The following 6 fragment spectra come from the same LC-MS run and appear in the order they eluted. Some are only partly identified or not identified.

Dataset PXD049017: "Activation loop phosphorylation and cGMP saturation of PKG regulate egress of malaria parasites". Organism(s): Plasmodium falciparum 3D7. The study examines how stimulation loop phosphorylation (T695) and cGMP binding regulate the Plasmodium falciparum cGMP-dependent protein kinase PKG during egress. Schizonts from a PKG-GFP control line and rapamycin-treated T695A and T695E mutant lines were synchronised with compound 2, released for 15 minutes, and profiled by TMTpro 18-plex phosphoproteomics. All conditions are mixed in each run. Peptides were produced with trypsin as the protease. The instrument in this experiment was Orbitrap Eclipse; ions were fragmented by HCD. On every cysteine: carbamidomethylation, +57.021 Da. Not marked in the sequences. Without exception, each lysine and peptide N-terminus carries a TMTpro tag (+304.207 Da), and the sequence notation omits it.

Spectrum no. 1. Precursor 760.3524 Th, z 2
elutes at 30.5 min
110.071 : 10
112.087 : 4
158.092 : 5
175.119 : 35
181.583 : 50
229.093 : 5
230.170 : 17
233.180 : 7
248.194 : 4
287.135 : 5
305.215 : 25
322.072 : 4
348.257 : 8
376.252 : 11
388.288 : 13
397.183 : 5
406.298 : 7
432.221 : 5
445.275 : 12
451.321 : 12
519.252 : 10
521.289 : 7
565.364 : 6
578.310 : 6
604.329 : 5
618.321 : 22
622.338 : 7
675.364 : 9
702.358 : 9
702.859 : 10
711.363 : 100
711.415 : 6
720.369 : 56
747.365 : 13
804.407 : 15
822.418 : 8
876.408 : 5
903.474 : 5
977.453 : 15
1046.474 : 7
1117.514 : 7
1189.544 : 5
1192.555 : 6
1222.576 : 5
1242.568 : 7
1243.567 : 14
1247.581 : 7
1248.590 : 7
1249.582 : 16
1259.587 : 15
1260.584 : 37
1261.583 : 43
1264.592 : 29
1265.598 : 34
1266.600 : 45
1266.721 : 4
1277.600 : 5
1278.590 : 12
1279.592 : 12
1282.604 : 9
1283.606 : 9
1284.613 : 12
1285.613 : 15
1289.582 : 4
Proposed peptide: AS[Phospho]TEEVSQER
Chance of being right: 0.98
Alternative assignments: -
Ion assignments:
- 175.119: y1
- 432.221: y3
- 519.252: y4
- 618.321: y5
- 747.365: y6
- 876.408: y7
- 977.453: y8
- 376.252: b1
- 158.092: y1-NH3
- 287.135: y2-NH3
- 1046.474: y9-H3PO4
- 445.275: b2-H3PO4
- 675.364: b4-H3PO4
- 804.407: b5-H3PO4
- 903.474: b6-H3PO4
- 348.257: a1
- 711.363: p-H3PO4^2+
- 112.087: immonium R-NH3
- 305.215: intact tag

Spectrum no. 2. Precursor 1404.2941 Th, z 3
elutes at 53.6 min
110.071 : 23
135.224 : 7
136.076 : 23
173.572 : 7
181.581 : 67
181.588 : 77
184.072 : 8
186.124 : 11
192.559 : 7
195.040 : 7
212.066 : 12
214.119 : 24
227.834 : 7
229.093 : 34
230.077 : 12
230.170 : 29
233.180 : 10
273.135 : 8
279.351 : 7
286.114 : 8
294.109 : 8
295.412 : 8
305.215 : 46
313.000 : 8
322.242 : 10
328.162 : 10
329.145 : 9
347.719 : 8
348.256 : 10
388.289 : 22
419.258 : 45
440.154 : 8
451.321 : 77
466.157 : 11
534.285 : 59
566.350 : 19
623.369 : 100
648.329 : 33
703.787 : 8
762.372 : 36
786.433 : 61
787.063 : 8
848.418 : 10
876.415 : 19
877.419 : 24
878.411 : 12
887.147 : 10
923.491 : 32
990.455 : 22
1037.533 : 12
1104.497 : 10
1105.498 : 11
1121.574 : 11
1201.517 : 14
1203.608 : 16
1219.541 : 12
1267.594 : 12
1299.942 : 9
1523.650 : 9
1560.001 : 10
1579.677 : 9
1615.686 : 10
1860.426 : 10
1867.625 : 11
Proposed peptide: NDNNNNNNSTDGVYGNNVDNVNNVM[Oxidation]M[Oxidation]NHYGDK
Chance of being right: 0.90
Alternative assignments: -
Ion assignments:
- 451.321: y1
- 566.350: y2
- 623.369: y3
- 786.433: y4
- 923.491: y5
- 1037.533: y6
- 419.258: b1
- 534.285: b2
- 648.329: b3
- 762.372: b4
- 876.415: b5
- 990.455: b6
- 1104.497: b7
- 1201.517: b8-NH3
- 848.418: a5
- 186.124: NV-CO internal
- 214.119: NV internal
- 229.093: NN internal
- 230.077: DN internal
- 286.114: GNN internal
- 328.162: NNV internal
- 329.145: NVD internal
- 110.071: immonium H
- 136.076: immonium Y
- 305.215: intact tag
- 1105.498: b7 isotope

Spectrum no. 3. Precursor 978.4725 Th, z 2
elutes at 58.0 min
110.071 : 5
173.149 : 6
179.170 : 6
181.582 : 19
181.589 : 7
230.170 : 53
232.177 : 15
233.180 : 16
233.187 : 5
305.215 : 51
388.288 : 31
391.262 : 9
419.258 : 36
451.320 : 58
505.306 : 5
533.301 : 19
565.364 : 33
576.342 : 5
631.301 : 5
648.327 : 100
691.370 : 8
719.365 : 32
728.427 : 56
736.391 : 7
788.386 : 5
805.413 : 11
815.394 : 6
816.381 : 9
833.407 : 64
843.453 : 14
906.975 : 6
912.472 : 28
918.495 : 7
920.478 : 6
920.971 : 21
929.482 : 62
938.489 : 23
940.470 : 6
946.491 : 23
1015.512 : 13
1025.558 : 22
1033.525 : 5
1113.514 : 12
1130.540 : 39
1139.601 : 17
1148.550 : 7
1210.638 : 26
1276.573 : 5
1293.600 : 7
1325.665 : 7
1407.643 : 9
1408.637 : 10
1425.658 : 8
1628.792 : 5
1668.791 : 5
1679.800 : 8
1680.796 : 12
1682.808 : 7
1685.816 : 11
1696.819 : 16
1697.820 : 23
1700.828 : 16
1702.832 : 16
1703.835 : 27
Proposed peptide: NNDANIS[Phospho]DYNK
Chance of being right: 0.99
Alternative assignments: -
Ion assignments:
- 451.320: y1
- 565.364: y2
- 728.427: y3
- 843.453: y4
- 419.258: b1
- 533.301: b2
- 648.327: b3
- 719.365: b4
- 833.407: b5
- 946.491: b6
- 912.472: y5-H3PO4
- 1025.558: y6-H3PO4
- 1139.601: y7-H3PO4
- 1210.638: y8-H3PO4
- 1325.665: y9-H3PO4
- 631.301: b3-NH3
- 815.394: b5-H2O
- 816.381: b5-NH3
- 1015.512: b7-H3PO4
- 1130.540: b8-H3PO4
- 1293.600: b9-H3PO4
- 1407.643: b10-H3PO4
- 391.262: a1
- 505.306: a2
- 691.370: a4
- 805.413: a5
- 918.495: a6
- 929.482: p-H3PO4^2+
- 305.215: intact tag
- 1408.637: b10-H3PO4 isotope

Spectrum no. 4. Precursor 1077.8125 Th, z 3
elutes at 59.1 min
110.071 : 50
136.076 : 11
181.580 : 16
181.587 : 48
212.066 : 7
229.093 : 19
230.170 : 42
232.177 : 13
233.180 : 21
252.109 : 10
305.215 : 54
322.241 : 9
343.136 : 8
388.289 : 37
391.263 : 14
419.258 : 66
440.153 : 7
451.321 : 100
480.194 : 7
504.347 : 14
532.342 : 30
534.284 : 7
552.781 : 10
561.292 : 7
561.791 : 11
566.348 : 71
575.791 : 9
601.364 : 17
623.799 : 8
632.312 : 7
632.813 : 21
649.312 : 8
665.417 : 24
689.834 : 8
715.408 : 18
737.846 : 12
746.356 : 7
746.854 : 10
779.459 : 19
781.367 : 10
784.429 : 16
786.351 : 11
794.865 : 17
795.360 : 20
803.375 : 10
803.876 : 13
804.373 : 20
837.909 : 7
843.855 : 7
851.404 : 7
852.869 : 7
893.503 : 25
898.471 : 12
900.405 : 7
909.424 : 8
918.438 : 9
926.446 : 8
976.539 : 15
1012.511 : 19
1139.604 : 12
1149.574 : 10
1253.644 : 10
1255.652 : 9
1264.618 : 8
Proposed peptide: NLS[Phospho]NS[Phospho]NNHNNNNINYM[Oxidation]NNVDK
Chance of being right: 0.50
Alternative assignments: NLS[Phospho]NSNNHNNNNINY[Phospho]M[Oxidation]NNVDK 0.35; NLSNS[Phospho]NNHNNNNINY[Phospho]M[Oxidation]NNVDK 0.05
The site of the modification is ambiguous.
Ion assignments for the leading candidate:
- 451.321: y1
- 566.348: y2
- 665.417: y3
- 779.459: y4
- 893.503: y5
- 419.258: b1
- 532.342: b2
- 976.539: y6-CH4SO
- 1139.604: y7-CH4SO
- 1253.644: y8-CH4SO
- 601.364: b3-H3PO4
- 715.408: b4-H3PO4
- 391.263: a1
- 504.347: a2
- 229.093: NN internal
- 252.109: NH internal
- 343.136: NNN internal
- 480.194: NNHN internal
- 110.071: immonium H
- 136.076: immonium Y
- 305.215: intact tag

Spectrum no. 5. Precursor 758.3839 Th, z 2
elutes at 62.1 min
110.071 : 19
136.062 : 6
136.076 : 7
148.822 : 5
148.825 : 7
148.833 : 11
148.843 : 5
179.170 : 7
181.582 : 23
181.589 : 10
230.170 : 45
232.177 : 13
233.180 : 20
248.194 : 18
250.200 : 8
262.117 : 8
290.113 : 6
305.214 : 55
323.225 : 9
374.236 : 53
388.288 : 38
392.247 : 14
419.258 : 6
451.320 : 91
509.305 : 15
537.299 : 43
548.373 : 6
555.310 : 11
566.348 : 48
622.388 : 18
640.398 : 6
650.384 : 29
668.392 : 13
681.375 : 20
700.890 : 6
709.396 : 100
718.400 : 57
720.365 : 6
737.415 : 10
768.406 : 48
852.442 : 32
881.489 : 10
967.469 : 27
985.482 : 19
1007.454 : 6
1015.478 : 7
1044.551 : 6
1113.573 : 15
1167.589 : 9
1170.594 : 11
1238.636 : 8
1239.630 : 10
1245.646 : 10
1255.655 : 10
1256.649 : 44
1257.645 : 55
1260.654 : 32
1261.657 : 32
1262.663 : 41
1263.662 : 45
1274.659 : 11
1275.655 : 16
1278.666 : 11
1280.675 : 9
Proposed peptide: S[Phospho]YISDDK
Chance of being right: 0.98
Alternative assignments: -
Ion assignments:
- 451.320: y1
- 566.348: y2
- 681.375: y3
- 768.406: y4
- 881.489: y5
- 1044.551: y6
- 537.299: b2-H3PO4
- 650.384: b3-H3PO4
- 737.415: b4-H3PO4
- 852.442: b5-H3PO4
- 967.469: b6-H3PO4
- 720.365: a3
- 709.396: p-H3PO4^2+
- 136.076: immonium Y
- 305.214: intact tag

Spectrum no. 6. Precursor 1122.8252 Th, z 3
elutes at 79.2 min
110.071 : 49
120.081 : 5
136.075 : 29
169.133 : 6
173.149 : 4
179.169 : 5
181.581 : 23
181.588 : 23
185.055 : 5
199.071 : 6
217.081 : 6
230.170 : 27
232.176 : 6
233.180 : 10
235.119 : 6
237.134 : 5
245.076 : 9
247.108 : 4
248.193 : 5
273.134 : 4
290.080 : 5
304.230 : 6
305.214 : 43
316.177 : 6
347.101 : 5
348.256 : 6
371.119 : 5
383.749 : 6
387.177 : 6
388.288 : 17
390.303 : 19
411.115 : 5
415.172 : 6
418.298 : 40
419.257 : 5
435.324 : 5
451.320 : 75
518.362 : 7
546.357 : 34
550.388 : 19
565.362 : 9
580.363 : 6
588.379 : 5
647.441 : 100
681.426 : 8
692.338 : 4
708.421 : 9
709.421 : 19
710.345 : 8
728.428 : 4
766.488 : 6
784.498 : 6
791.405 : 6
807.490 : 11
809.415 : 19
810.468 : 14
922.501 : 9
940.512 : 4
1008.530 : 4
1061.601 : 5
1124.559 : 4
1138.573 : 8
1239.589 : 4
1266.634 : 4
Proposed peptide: LQYTES[Phospho]DDEGSDEYCEGGYHPVK
Chance of being right: 0.60
Alternative assignments: LQYTESDDEGSDEY[Phospho]CEGGYHPVK 0.15; LQYTESDDEGS[Phospho]DEYCEGGYHPVK 0.10
The site of the modification is ambiguous.
Ion assignments for the leading candidate:
- 451.320: y1
- 550.388: y2
- 647.441: y3
- 784.498: y4
- 1061.601: y7
- 418.298: b1
- 546.357: b2
- 709.421: b3
- 810.468: b4
- 766.488: y4-H2O
- 1008.530: b6-H3PO4
- 390.303: a1
- 518.362: a2
- 681.426: a3
- 217.081: DE-CO internal
- 235.119: HP internal
- 245.076: DE internal
- 290.080: CE internal
- 347.101: CEG internal
- 415.172: GGYH internal
- 110.071: immonium H
- 136.075: immonium Y
- 305.214: intact tag